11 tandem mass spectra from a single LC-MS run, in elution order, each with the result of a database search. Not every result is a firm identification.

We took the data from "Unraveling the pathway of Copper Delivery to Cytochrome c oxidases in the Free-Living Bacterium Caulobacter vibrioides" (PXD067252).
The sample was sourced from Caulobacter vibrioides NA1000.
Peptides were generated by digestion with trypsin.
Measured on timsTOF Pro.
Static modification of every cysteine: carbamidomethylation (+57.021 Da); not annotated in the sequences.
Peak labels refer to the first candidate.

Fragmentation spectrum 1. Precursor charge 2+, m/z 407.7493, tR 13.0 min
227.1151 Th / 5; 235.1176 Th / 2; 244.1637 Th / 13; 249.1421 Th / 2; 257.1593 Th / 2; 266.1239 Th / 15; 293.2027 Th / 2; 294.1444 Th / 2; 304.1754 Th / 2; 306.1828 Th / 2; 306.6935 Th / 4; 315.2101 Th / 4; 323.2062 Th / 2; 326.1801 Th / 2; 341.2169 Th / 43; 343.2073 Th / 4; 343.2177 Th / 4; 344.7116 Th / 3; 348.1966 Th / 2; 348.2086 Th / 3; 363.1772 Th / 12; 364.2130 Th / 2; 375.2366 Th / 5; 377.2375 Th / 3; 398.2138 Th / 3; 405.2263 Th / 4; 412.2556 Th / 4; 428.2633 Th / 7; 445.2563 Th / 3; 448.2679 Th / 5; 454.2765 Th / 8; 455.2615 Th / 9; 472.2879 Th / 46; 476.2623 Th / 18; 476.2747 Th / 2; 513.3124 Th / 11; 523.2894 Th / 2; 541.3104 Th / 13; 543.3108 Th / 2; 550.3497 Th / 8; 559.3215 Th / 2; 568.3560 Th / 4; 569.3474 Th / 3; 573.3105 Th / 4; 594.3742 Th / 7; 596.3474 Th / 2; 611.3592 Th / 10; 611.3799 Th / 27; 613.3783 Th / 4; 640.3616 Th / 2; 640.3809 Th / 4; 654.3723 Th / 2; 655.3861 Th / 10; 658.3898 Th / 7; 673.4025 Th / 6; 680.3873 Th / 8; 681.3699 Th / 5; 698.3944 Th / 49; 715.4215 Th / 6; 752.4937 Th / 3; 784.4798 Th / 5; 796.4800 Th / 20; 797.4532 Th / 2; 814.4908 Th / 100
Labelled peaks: {"y2-NH3": 257.1593, "y5-NH3++": 306.1828, "a3": 315.2101, "b3-NH3": 326.1801, "b3": 343.2073, "y3": 375.2366, "y4-H2O": 454.2765, "y4-NH3": 455.2615, "y4": 472.2879, "a5": 513.3124, "b5": 541.3104, "y5-NH3": 611.3592, "b6": 640.3809, "y6-NH3": 698.3944, "y6": 715.4215, "p": 814.4908}
Peptide call: VSRPTVR
ID confidence: 0.90

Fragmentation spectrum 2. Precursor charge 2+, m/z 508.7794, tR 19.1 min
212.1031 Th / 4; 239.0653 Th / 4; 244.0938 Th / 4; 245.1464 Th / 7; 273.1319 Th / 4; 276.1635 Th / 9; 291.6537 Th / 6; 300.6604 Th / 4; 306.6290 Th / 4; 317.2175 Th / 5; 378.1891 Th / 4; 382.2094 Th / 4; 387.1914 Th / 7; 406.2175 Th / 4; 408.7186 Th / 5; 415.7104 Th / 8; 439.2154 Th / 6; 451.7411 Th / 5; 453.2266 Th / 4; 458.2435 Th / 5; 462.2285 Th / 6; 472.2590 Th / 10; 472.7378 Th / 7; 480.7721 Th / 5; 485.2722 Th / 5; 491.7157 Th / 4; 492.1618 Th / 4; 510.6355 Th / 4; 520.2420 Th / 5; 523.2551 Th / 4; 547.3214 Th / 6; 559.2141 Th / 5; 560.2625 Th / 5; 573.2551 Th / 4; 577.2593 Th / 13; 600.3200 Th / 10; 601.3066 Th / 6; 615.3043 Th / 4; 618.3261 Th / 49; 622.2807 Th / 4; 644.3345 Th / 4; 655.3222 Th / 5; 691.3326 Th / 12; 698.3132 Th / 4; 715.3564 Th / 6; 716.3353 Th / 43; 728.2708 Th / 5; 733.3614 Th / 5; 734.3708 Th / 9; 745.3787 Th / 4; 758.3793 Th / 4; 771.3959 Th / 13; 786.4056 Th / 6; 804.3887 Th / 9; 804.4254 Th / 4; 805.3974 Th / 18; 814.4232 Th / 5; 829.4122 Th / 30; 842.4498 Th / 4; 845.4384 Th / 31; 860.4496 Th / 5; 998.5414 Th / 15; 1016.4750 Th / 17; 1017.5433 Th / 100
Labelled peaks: none
Peptide call: unidentified

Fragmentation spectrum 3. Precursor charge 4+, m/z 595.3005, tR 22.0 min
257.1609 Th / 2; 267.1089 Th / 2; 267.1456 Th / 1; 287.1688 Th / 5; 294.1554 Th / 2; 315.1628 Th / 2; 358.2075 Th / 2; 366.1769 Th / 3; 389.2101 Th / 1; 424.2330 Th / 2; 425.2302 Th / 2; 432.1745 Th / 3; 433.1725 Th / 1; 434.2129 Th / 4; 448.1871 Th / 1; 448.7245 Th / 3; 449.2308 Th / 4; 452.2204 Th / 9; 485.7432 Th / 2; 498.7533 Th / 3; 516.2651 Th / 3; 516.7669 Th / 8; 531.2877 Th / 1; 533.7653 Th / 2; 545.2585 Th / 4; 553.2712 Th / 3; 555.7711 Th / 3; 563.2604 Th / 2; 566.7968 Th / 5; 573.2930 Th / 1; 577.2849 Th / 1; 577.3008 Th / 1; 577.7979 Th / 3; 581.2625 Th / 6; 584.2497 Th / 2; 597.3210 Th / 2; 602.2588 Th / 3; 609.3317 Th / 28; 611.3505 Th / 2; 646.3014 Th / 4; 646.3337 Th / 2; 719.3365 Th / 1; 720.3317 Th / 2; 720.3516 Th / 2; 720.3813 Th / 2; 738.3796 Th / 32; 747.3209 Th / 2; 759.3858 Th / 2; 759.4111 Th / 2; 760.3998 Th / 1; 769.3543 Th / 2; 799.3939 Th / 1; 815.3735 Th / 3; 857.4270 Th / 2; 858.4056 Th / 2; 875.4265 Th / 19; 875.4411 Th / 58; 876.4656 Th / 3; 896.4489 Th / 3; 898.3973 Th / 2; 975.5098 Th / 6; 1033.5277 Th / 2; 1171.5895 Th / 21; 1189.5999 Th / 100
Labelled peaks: none
Peptide call: no confident match

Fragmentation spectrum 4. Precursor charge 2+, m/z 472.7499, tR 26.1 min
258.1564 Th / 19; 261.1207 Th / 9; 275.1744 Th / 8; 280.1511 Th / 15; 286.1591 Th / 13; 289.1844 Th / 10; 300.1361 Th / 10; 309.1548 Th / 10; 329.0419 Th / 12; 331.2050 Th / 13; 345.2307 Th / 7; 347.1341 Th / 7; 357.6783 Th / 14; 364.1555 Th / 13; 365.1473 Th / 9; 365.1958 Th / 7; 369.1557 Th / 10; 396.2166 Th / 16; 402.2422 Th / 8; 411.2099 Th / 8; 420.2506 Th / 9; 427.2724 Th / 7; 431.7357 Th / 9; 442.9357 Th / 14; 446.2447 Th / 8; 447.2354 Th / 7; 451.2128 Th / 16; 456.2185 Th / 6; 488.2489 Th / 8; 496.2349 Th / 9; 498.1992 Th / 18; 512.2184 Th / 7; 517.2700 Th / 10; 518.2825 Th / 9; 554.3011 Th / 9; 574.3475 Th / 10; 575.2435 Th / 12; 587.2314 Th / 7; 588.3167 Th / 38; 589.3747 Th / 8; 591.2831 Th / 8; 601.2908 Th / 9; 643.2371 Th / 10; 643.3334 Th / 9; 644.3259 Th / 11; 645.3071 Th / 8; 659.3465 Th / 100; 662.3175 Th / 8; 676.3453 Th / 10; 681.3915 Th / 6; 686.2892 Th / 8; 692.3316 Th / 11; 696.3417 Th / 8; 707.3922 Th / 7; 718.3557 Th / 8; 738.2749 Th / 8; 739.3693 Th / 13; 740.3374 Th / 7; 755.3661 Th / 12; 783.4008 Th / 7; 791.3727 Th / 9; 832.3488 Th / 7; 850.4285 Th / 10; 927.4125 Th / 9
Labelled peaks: {"a2": 258.1564, "b2": 286.1591, "y3": 331.2050, "y4": 446.2447, "y5": 517.2700, "y6": 588.3167, "y7": 659.3465}
Peptide call: VWAAADVGR
ID confidence: 0.85

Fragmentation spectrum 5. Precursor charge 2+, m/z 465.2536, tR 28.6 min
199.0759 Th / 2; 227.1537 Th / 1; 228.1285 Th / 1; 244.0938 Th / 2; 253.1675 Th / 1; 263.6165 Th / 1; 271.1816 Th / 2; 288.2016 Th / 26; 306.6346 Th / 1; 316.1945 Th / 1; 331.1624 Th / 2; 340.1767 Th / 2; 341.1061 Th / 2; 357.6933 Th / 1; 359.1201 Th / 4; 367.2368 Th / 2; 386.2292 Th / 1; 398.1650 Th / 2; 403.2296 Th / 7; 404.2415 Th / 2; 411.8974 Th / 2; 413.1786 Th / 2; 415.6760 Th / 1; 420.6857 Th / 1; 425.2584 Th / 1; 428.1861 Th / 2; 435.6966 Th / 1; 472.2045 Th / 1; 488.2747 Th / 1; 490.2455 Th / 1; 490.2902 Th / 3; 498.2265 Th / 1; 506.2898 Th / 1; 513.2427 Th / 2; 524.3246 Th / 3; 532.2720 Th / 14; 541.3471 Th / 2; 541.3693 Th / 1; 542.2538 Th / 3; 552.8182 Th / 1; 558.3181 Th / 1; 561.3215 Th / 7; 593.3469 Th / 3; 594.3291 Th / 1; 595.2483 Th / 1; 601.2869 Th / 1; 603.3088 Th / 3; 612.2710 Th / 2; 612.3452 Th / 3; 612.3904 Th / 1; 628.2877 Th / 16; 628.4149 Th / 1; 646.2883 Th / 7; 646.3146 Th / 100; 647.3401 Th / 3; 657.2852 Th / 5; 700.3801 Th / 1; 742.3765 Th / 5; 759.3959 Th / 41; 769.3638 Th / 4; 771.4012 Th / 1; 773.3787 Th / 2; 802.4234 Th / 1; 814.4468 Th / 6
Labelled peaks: none
Peptide call: unidentified

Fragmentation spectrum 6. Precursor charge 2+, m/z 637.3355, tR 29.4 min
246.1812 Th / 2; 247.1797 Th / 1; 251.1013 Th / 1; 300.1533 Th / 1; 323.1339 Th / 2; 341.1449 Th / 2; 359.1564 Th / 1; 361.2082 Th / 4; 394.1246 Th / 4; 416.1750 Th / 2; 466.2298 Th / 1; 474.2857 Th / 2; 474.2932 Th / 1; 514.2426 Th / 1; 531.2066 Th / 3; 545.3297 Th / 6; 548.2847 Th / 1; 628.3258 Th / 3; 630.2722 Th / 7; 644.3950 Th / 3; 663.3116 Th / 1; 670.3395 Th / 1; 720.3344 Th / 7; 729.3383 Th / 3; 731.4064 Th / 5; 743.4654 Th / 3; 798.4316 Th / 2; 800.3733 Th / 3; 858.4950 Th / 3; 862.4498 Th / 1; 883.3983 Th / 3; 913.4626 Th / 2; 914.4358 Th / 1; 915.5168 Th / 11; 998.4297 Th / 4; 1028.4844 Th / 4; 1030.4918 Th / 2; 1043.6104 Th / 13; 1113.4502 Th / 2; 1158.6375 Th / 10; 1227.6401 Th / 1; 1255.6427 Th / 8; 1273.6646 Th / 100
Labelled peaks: none
Peptide call: no confident match

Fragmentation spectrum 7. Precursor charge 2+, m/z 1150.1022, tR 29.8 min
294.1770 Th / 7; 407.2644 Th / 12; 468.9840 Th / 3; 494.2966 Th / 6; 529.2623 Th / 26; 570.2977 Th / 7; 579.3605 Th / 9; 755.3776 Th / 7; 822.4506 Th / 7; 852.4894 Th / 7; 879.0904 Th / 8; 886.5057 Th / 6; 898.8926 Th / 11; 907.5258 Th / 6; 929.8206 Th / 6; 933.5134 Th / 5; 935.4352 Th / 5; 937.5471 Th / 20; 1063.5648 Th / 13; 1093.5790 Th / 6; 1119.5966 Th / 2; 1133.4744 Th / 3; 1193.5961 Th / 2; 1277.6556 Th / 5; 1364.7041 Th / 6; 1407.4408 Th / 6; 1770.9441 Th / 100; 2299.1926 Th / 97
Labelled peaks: none
Peptide call: unidentified

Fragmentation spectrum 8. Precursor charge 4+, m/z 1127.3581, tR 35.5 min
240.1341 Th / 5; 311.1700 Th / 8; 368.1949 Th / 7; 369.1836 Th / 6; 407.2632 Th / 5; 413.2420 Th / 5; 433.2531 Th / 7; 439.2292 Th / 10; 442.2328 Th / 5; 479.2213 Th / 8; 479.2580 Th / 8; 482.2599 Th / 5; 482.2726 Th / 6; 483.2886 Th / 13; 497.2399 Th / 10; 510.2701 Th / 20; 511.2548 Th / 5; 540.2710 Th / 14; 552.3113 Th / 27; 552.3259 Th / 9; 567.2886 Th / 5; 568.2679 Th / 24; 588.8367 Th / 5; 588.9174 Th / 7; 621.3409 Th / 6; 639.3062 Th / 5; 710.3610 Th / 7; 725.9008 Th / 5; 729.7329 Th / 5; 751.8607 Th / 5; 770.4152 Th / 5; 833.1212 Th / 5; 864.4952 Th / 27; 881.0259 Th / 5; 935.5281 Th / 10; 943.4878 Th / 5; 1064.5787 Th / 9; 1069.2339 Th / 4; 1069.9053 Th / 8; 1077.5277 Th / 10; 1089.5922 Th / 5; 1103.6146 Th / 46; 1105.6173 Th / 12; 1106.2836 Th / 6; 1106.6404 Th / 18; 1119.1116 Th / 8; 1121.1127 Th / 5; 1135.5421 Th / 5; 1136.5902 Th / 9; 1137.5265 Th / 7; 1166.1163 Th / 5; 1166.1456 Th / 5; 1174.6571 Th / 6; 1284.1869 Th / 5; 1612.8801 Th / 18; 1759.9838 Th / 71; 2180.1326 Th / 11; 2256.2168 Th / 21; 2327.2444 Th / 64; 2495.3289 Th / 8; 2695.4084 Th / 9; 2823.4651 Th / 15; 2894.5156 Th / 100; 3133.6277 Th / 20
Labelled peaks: none
Peptide call: unidentified

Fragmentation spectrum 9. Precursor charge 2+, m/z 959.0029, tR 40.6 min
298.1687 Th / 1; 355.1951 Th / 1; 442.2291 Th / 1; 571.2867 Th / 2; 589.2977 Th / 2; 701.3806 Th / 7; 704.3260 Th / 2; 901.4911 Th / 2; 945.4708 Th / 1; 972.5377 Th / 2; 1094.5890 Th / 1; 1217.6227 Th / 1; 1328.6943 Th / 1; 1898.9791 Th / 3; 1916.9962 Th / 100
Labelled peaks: {"b4": 355.1951, "b5": 442.2291, "b6-H2O": 571.2867, "b6": 589.2977, "y7": 701.3806, "y9": 901.4911, "y10": 972.5377}
Peptide call: TPVGSFNGALASLPASELGK as its M+1 isotope
ID confidence: 0.90

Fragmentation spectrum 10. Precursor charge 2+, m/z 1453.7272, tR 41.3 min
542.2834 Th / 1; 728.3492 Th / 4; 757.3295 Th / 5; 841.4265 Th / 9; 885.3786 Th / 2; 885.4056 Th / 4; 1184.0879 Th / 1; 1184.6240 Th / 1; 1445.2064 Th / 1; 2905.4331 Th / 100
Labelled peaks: none
Peptide call: unknown

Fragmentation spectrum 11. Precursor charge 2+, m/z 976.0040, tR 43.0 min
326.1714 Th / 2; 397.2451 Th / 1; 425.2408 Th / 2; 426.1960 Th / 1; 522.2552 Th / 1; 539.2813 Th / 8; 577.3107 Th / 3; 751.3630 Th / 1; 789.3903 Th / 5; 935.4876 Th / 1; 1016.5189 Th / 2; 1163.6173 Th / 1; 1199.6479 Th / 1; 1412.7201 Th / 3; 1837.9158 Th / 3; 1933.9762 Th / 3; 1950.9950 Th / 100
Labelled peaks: none
Peptide call: not identified